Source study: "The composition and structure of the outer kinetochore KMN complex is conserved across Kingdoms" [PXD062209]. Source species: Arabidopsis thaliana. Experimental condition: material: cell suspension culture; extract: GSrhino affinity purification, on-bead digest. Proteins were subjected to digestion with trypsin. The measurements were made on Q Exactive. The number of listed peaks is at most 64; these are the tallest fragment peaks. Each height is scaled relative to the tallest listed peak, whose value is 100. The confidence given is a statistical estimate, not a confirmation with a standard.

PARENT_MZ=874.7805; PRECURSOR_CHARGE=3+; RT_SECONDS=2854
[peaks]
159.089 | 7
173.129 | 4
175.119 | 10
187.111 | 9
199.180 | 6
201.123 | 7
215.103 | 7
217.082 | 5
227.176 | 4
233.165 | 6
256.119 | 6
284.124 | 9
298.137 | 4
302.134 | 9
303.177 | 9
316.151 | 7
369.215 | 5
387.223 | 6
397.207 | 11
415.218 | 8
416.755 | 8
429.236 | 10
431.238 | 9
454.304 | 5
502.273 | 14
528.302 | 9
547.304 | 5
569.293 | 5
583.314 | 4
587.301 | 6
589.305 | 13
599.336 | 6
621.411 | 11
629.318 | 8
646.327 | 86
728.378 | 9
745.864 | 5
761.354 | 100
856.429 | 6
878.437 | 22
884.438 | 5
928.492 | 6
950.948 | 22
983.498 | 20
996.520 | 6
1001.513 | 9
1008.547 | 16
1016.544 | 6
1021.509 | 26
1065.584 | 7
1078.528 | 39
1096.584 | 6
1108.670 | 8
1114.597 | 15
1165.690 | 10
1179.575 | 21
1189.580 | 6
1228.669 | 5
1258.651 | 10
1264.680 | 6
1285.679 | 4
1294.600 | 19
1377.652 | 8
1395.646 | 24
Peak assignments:
* 175.119 = y1
* 303.177 = y2
* 431.238 = y3
* 502.273 = y4
* 589.305 = y5
* 646.327 = y6
* 761.354 = y7
* 1021.509 = y9
* 1078.528 = y10
* 1179.575 = y11
* 1294.600 = y12
* 1395.646 = y13
* 215.103 = b2
* 302.134 = b3
* 415.218 = b4
* 528.302 = b5
* 599.336 = b6
* 728.378 = b7
* 1001.513 = b10
* 1114.597 = b11
* 856.429 = y8-H2O
* 745.864 = y14-H2O(2+)
* 284.124 = b3-H2O
* 397.207 = b4-H2O
* 884.438 = b9-H2O
* 983.498 = b10-H2O
* 1096.584 = b11-H2O
* 387.223 = a4
* 173.129 = internal SL-CO
* 199.180 = internal LL-CO
* 201.123 = internal SL
* 217.082 = internal ES
* 227.176 = internal LL
* 298.137 = internal DSL-H2O
* 316.151 = internal DSL
* 429.236 = internal DSLL
Assignment: VDSLLAESSVLLTDTGFLN(deam)GSAQQR (prob. 0.99)
Share of listed intensity explained: 71%; Observed mass: 2621.320 Da; Order taken from the database: V1-D2, S8-V10, F17-L18